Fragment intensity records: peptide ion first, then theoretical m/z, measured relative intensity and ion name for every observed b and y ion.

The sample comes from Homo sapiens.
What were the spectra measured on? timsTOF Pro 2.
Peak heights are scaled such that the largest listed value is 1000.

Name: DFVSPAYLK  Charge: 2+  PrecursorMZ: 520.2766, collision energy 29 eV
260.197 167 = y2
263.103 399 = b2
362.171 132 = b3
423.260 138 = y3
449.203 129 = b4
494.297 160 = y4
591.350 355 = y5
678.382 1000 = y6
777.451 572 = y7
780.356 148 = b7

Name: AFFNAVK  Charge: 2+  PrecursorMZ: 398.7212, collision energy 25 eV
219.113 247 = b2
317.218 200 = y3
431.261 490 = y4
480.224 267 = b4
551.261 255 = b5
578.330 1000 = y5
725.398 298 = y6

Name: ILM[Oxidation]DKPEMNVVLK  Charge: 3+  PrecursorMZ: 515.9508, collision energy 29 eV
260.197 491 = y2
359.265 649 = y3
374.211 825 = b3
465.260 579 = y8(2+)
489.238 597 = b4
529.307 474 = y9(2+)
544.759 710 = b9(2+)
586.821 474 = y10(2+)
617.333 614 = b5
643.828 886 = b11(2+)
660.339 1000 = y11(2+)
703.417 588 = y6
716.881 851 = y12(2+)
832.460 368 = y7
929.512 544 = y8
1172.634 324 = y10
1286.648 368 = b11

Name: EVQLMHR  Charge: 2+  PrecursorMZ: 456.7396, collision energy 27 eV
312.178 438 = y2
357.177 190 = b3
443.218 749 = y3
470.261 53 = b4
556.302 1000 = y4
601.301 50 = b5
684.361 989 = y5
738.360 55 = b6
783.429 45 = y6

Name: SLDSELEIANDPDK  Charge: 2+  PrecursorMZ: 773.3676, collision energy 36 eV
262.140 35 = y2
316.150 316 = b3
359.193 358 = y3
403.182 187 = b4
532.225 277 = b5
588.262 765 = y5
645.309 39 = b6
659.299 290 = y6
772.384 1000 = y7
774.352 277 = b7
887.436 200 = b8
901.426 661 = y8
958.473 77 = b9
1014.510 155 = y9
1143.553 87 = y10
1230.585 123 = y11
1345.612 129 = y12

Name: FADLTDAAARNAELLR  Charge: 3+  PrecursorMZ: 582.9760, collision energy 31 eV
334.140 139 = b3
401.287 102 = y3
447.224 90 = b4
471.778 67 = y8(2+)
507.296 146 = y9(2+)
530.330 66 = y4
542.815 102 = y10(2+)
548.271 88 = b5
600.328 173 = y11(2+)
601.367 49 = y5
650.852 339 = y12(2+)
663.298 88 = b6
707.394 229 = y13(2+)
715.410 141 = y6
764.908 1000 = y14(2+)
800.426 556 = y15(2+)

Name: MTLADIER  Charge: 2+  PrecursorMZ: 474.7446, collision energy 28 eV
233.095 101 = b2
304.162 82 = y2
346.180 70 = b3
417.217 33 = b4
417.246 244 = y3
532.273 188 = y4
603.310 712 = y5
716.394 1000 = y6
817.441 407 = y7

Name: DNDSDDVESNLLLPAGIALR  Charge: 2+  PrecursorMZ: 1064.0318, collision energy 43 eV
288.203 237 = y2
432.136 136 = b4
529.346 384 = y5
697.436 1000 = y7
761.258 263 = b7
810.520 136 = y8
890.301 51 = b8
923.604 576 = y9
977.333 51 = b9
1036.688 288 = y10
1150.731 192 = y11
1204.460 61 = b11
1317.544 207 = b12
1366.805 131 = y13
1430.628 121 = b13

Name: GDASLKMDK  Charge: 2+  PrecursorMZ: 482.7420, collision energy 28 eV
244.093 401 = b3
262.140 205 = y2
331.125 182 = b4
393.180 1000 = y3
444.209 215 = b5
521.275 623 = y4
572.304 229 = b6
634.359 966 = y5
703.344 128 = b7
721.391 862 = y6
792.428 886 = y7
818.371 158 = b8
907.455 236 = y8

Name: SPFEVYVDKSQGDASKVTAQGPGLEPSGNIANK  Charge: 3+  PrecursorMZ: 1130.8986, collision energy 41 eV
560.271 800 = b5
616.341 725 = y6
919.452 675 = b17(2+)
969.976 1000 = b18(2+)
1042.553 525 = y10
1069.524 363 = b20(2+)
1099.574 575 = y11
1196.627 125 = y12
1285.146 450 = y26(2+)
1296.135 325 = b25(2+)
1416.688 850 = b28(2+)

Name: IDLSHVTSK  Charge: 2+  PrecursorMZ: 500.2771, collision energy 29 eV
229.118 196 = b2
234.145 265 = y2
335.193 112 = y3
342.202 93 = b3
429.234 104 = b4
434.261 210 = y4
566.293 125 = b5
571.320 421 = y5
658.352 1000 = y6
665.362 170 = b6
766.409 47 = b7
771.436 735 = y7
853.441 14 = b8
886.463 914 = y8

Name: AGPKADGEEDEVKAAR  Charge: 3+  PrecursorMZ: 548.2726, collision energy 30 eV
317.193 302 = y3
337.203 468 = y6(2+)
354.214 239 = b4
394.717 542 = y7(2+)
425.251 244 = b5
445.288 1000 = y4
459.238 375 = y8(2+)
485.709 205 = b10(2+)
540.278 176 = b6
544.357 678 = y5
550.231 327 = b11(2+)
552.270 317 = y10(2+)
597.299 278 = b7
609.784 312 = y11(2+)
645.302 585 = y12(2+)
673.399 742 = y6
709.350 361 = y13(2+)
726.342 342 = b8
757.876 254 = y14(2+)
788.426 473 = y7
855.384 385 = b9
917.469 195 = y8
970.411 98 = b10
1046.511 112 = y9
1099.454 215 = b11
1103.533 234 = y10
1198.522 205 = b12
1218.560 107 = y11